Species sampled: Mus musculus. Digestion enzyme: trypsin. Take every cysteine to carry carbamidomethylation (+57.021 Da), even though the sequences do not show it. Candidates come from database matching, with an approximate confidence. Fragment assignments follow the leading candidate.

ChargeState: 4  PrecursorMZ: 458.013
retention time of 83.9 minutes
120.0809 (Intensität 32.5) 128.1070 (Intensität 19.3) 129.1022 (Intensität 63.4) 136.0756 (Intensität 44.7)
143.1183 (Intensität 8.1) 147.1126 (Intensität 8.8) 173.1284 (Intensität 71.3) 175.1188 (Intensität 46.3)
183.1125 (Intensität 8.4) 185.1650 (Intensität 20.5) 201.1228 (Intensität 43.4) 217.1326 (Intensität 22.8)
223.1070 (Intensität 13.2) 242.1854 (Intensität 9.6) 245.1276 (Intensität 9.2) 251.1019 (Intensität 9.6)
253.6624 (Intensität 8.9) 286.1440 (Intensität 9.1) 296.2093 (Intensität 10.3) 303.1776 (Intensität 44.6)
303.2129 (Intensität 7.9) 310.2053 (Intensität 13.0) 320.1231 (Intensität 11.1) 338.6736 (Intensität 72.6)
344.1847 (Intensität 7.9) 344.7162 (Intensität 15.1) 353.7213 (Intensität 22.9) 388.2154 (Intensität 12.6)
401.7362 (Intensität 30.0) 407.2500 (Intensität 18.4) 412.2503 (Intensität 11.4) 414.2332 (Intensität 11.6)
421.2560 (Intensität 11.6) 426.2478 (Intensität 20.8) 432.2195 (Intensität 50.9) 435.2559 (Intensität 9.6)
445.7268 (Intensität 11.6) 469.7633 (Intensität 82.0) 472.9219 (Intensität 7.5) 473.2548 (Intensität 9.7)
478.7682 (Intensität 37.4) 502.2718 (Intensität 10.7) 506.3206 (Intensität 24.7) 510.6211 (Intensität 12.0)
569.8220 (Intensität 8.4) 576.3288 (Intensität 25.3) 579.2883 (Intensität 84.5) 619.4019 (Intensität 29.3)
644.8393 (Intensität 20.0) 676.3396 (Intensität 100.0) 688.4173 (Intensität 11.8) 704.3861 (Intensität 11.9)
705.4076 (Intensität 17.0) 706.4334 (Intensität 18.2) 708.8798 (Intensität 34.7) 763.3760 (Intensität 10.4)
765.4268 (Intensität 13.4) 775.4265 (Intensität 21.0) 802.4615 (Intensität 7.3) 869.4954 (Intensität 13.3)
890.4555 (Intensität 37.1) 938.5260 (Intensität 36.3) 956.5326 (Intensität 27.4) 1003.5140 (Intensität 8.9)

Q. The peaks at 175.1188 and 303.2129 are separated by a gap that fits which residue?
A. Delta = 128.0941; match: lysine (K) (residue mass 128.0950).

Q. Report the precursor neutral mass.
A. A neutral mass of 1828.023 Da follows from (m/z − 1.00728) × 4.

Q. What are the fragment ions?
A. 175.1188 (y1) | 303.2129 (y2) | 576.3288 (y4) | 704.3861 (y5) | 775.4265 (y6) | 388.2154 (y6²⁺) | 890.4555 (y7) | 445.7268 (y7²⁺) | 502.2718 (y8²⁺) | 644.8393 (y11²⁺) | 708.8798 (y12²⁺) | 472.9219 (y12³⁺) | 765.4268 (y13²⁺) | 510.6211 (y13³⁺) | 201.1228 (b2) | 344.1847 (y5-NH3²⁺) | 183.1125 (b2-H2O) | 173.1284 (a2) | 414.2332 (internal LKGD) | 473.2548 (y12³⁺ iso1)

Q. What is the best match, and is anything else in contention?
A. VTVLKGDILDAQCLKR
Conf.: 99%
Another precursor seems to contribute: IRHVISYSLSPFEQR, charge 4, m/z 458.75; its peaks: 303.1776 (y2) | 407.2500 (b3) | 432.2195 (y3) | 506.3206 (b4) | 579.2883 (y4) | 619.4019 (b5) | 676.3396 (y5) | 706.4334 (b6) | 763.3760 (y6) | 869.4954 (b7) | 956.5326 (b8)